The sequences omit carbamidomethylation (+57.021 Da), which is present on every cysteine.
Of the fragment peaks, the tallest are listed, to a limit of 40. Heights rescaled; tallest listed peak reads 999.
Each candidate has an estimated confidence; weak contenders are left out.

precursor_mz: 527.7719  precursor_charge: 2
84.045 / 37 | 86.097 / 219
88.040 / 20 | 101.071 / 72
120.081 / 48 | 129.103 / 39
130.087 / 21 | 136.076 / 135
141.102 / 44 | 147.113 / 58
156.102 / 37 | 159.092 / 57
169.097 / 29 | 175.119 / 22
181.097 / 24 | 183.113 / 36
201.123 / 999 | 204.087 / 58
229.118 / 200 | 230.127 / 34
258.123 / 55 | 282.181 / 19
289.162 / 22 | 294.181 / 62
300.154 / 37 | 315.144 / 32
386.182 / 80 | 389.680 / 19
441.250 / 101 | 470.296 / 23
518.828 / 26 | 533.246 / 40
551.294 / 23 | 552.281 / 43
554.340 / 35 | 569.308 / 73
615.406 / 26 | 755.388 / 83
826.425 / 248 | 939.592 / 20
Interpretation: DIAWQFFK, probability 0.99
PTMs: none; Molecular formula: C53H71N11O12; Theoretical neutral mass: 1053.5284 Da; Matched intensity: 81%; Bonds covered: 6 of 7; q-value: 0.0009; From protein: Aminopeptidase (PSYICH_LOCUS6241, A0A9P0CUU5); Residues: 877-884; Precursor neutral mass: 1053.529 Da; Residues whose order the peaks leave open: D1-I2
Identified fragments: 147.113 is y1+, 294.181 is y2+, 441.250 is y3+, 569.308 is y4+, 755.388 is y5+, 826.425 is y6+, 229.118 is b2+, 300.154 is b3+, 129.103 is y1-H2O+, 130.087 is y1-NH3+, 551.294 is y4-H2O+, 552.281 is y4-NH3+, 88.040 is a1+, 201.123 is a2+, 230.127 is int AW-CO, 258.123 is int AW, 315.144 is int WQ, 386.182 is int AWQ, 84.045 is Q-NH3 immonium, 86.097 is L/I immonium, 101.071 is Q immonium, 120.081 is F immonium, 159.092 is W immonium

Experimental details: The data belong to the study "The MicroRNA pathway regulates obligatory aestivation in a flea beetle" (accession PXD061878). Organism: Psylliodes chrysocephalus. The peptides result from digestion with trypsin. The spectra come from Q Exactive, and fragmentation was by HCD.